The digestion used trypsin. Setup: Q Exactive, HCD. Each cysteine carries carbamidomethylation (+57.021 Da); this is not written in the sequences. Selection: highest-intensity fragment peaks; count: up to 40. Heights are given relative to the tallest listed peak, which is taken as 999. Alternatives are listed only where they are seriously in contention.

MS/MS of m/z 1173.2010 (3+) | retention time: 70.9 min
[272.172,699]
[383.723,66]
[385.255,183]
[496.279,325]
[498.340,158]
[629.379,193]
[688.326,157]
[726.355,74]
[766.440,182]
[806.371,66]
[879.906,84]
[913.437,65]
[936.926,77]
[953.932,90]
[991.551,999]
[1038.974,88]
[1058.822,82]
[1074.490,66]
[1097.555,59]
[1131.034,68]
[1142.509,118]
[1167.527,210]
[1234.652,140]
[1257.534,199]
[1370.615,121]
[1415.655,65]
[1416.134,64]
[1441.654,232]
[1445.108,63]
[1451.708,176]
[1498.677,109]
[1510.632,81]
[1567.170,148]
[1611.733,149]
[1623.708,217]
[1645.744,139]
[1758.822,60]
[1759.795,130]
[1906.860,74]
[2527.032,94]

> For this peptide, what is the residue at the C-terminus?
R = arginine.

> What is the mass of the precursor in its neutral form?
The calculation (m/z − 1.00728) × 3 returns 3516.581 Da.

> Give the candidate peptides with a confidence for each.
DLDTSRPQGGDDLAGFNFCGCGWPQHMLIPR, 0.99

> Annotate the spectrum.
y2 (272.172) | y6²⁺ (383.723) | y3 (385.255) | y8²⁺ (496.279) | y4 (498.340) | y5 (629.379) | b6 (688.326) | y12²⁺ (726.355) | y6 (766.440) | y13²⁺ (806.371) | y14²⁺ (879.906) | b8 (913.437) | y15²⁺ (936.926) | b18²⁺ (953.932) | y8 (991.551) | y17²⁺ (1038.974) | y28³⁺ (1058.822) | y18²⁺ (1074.490) | y19²⁺ (1131.034) | b11 (1142.509) | parent-NH3³⁺ (1167.527) | y10 (1234.652) | b12 (1257.534) | b13 (1370.615) | b14 (1441.654) | b26²⁺ (1445.108) | y12 (1451.708) | b15 (1498.677) | b27²⁺ (1510.632) | b28²⁺ (1567.170) | y13 (1611.733) | b29²⁺ (1623.708) | b16 (1645.744) | b17 (1759.795) | b18 (1906.860) | b23 (2527.032)